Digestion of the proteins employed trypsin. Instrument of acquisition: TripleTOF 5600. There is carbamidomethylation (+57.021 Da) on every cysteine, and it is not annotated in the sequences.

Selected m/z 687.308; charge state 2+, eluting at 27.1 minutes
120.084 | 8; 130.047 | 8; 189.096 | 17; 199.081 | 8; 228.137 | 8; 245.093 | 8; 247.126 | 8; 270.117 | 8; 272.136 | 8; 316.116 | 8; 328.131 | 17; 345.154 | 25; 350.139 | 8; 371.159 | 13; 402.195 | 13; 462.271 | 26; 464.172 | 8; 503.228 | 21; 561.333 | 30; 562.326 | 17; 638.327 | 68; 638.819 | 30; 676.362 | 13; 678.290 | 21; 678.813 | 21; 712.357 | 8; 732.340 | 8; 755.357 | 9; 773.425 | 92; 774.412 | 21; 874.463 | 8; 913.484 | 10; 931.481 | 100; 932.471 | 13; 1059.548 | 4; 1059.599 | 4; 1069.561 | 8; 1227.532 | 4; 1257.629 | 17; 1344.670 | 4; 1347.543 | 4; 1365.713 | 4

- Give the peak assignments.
  120.08 → immonium F
345.15 → b3-H3PO4
371.16 → int GTPD
462.27 → y4
503.23 → b5-H3PO4
561.33 → y5
638.33 → precursor-H3PO4++
676.36 → y6
678.29 → precursor-H2O++
773.43 → y7
874.46 → y8
913.48 → y9-H2O
931.48 → y9
1059.55 → y10

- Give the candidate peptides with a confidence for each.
  S(ph)FQGTPDVSSLR (0.99)

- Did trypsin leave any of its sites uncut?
  No missed cleavages.

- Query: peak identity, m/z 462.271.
  m/z 462.271 corresponds to y4, i.e. the last 4 residues (SSLR), charge 1+.

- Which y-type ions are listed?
  y4, y5, y6, y7, y8, y9 and y10.

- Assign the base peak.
  Ion y9 is the peak at m/z 931.481: the last 9 residues (GTPDVSSLR), charge 1+.